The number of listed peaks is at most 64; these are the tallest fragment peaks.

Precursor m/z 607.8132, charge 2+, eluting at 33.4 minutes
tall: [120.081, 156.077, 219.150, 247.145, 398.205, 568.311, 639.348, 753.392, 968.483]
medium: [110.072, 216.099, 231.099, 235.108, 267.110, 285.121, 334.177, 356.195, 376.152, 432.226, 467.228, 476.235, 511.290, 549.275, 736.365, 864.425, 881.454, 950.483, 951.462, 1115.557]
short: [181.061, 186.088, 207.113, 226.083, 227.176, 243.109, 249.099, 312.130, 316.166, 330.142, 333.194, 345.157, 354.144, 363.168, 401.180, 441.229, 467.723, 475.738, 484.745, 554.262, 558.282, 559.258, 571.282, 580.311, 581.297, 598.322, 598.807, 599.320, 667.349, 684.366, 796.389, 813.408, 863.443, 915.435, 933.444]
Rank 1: VFSQNAGLLEH [confident, 99%]
Modifications: none
Elemental formula: C54H83N15O17
Calculated monoisotopic mass: 1213.6091 Da
Precursor error: +2.2 ppm
Source protein: Zinc finger and SCAN domain-containing protein 26 (ZSCAN26, Q16670)
Protein positions: 318-328
Neutral mass: 1213.612 Da
Assignments: 110.072 is imm(H) | 120.081 is imm(F) | 156.077 is y(1) | 186.088 is int NA | 207.113 is int FS-CO | 216.099 is int SQ | 219.150 is a(2) | 227.176 is int LL | 235.108 is int FS | 243.109 is int QN | 247.145 is b(2) | 267.110 is y(2)-H2O | 285.121 is y(2) | 312.130 is int SQN-H2O | 316.166 is b(3)-H2O | 330.142 is int SQN | 334.177 is b(3) | 345.157 is int FSQ-H2O | 356.195 is int NAGL | 363.168 is int FSQ | 398.205 is y(3) | 401.180 is int SQNA | 432.226 is y(8)-H2O(2+) | 441.229 is y(8)(2+) | 475.738 is y(9)-H2O(2+) | 476.235 is y(9)-NH3(2+) | 484.745 is y(9)(2+) | 511.290 is y(4) | 549.275 is y(10)-H2O(2+) | 558.282 is y(10)(2+) | 559.258 is b(5)-NH3 | 568.311 is y(5) | 598.807 is precursor-H2O(2+) | 639.348 is y(6) | 736.365 is y(7)-NH3 | 753.392 is y(7) | 863.443 is y(8)-H2O | 864.425 is y(8)-NH3 | 881.454 is y(8) | 951.462 is y(9)-NH3 | 968.483 is y(9) | 1115.557 is y(10)

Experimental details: The sample originates from Homo sapiens. Ions fragmented via HCD.